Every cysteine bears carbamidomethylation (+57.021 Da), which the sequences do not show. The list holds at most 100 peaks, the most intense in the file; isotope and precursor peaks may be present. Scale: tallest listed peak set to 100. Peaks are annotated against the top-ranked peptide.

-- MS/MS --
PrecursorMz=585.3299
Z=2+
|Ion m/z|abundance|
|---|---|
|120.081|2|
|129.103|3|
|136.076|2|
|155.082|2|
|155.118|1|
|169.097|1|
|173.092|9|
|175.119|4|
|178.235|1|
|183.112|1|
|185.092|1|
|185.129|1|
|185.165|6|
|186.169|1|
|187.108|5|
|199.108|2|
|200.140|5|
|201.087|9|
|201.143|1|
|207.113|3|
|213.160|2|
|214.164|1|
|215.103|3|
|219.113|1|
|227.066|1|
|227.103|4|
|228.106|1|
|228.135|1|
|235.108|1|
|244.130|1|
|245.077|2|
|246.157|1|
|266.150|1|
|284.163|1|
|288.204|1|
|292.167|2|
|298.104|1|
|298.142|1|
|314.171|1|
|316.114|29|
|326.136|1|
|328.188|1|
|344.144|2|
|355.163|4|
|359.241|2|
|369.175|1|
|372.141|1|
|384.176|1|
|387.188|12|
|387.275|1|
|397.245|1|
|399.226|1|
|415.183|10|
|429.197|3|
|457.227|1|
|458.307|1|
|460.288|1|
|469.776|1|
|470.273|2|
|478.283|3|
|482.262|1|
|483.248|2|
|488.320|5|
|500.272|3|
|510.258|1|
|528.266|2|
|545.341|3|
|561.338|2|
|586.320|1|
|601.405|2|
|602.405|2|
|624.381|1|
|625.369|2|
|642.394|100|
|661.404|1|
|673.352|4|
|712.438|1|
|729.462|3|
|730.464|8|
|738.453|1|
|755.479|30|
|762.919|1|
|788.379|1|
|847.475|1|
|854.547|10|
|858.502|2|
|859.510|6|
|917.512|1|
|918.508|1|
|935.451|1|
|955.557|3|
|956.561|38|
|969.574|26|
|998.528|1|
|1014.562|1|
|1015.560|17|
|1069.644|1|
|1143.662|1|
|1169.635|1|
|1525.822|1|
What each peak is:
175.119,y1 +R
246.157,y2 +A
359.241,y3 +L
458.307,y4 +V
545.341,y5 +S
642.394,y6 +P
755.479,y7 +L
854.547,y8 +V
969.574,y9 +D
201.087,b2 +AE
316.114,b3 +D
415.183,b4 +V
528.266,b5 +L
624.381,y6-H2O
625.369,y6-NH3
738.453,y7-NH3
298.104,b3-H2O
510.258,b5-H2O
173.092,a2
387.188,a4
500.272,a5
169.097,internal SV-H2O
185.092,internal PS
185.129,internal LA
185.165,internal VL-CO
187.108,internal SV
213.160,internal VL
215.103,internal DV
227.066,internal ED-H2O
245.077,internal ED
266.150,internal PSV-H2O
284.163,internal PSV
326.136,internal EDV-H2O
328.188,internal DVL
344.144,internal EDV
397.245,internal VLPS
457.227,internal EDVL
186.169,internal VL-CO 13C
214.164,internal VL 13C
Plausible peptides:
1. AEDVLPSVLAR, 0.99
Chemical formula: C51H88N14O17
Calculated mass: 1168.6452 Da
Precursor error: +0.1 ppm
Cleavages seen: 9 of 10
From protein: tRNA (uracil(54)-C(5))-methyltransferase (LOC113501986, A0A7E5WEK1)
Position in protein: 469-479
Precursor neutral mass: 1168.645 Da
Order not shown by the fragments: A1-E2

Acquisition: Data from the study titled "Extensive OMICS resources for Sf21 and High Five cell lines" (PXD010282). Species listed for the study: Spodoptera frugiperda and Trichoplusia ni. Sample conditions: strain: High Five; material: cells; extract: tryptic peptides, high pH reversed-phase prefractionated; method: MaxQuant Andromeda peak list, HCD FTMS. Digestion: trypsin. Where isotope peaks gave a fragment's charge, it was converted to its singly charged m/z.